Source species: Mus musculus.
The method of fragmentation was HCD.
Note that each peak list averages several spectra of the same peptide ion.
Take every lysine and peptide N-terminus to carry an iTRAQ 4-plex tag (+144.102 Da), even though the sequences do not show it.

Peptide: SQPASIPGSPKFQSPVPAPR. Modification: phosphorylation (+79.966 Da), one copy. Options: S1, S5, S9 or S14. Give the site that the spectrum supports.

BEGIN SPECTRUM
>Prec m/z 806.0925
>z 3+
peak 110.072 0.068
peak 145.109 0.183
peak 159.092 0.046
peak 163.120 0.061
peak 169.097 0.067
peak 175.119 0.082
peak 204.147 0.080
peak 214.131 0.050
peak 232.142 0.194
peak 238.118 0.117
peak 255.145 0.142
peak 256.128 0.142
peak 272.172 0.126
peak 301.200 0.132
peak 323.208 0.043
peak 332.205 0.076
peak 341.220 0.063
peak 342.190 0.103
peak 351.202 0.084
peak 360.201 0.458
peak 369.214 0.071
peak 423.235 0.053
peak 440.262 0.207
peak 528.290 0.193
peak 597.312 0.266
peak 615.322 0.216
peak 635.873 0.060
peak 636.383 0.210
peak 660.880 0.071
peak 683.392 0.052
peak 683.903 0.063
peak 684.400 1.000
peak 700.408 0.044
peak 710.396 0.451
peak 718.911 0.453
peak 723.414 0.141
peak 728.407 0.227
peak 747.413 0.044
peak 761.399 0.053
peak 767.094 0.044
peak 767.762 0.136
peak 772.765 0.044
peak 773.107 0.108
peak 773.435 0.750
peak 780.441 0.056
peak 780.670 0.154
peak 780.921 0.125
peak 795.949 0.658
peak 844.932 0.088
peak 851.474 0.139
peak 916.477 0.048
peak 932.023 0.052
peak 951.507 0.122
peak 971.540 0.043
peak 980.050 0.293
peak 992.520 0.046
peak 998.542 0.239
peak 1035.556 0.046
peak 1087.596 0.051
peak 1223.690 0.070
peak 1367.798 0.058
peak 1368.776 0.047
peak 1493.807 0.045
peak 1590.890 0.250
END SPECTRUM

S9, not S5, is consistent with b5+ at 615.322, b6+ at 728.407 and y14++ at 844.932. When tested against y11++ at 684.400, y7+ at 723.414 and y9+ at 998.542, the placement at S9 holds and the placement at S14 does not. Ion(s) b2+ at 360.201, b5+ at 615.322 and b6+ at 728.407: match for S9, no match for S1. S9 bears the modification, and the peptide is SQPASIPGS(+79.97)PKFQSPVPAPR.

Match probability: 0.99
Peak assignments:
y11++: 684.400
prec-H3PO4+++: 773.435
y14-H3PO4++: 795.949
b2+: 360.201
y12-H3PO4++: 718.911
b6-H2O+: 710.396
y18-H3PO4++: 980.050
b5-H2O+: 597.312
y14-H3PO4+: 1590.890
y9+: 998.542
b6+: 728.407
b5+: 615.322
y6+: 636.383
y4+: 440.262
b1+: 232.142
b4+: 528.290
cleaved tag: 145.109
y2-NH3+: 255.145
internal PAS: 256.128
y7+: 723.414
y8+: 851.474
y2+: 272.172
b9-H3PO4+: 951.507
internal PAS-H2O: 238.118
b2-H2O+: 342.190
y14++: 844.932
y1+: 175.119
a1+: 204.147
a2+: 332.205
internal PASI: 369.214
b11-H3PO4++: 660.880
internal PA: 169.097
y10++: 635.873
y11+: 1367.798
y4-NH3+: 423.235
a6+: 700.408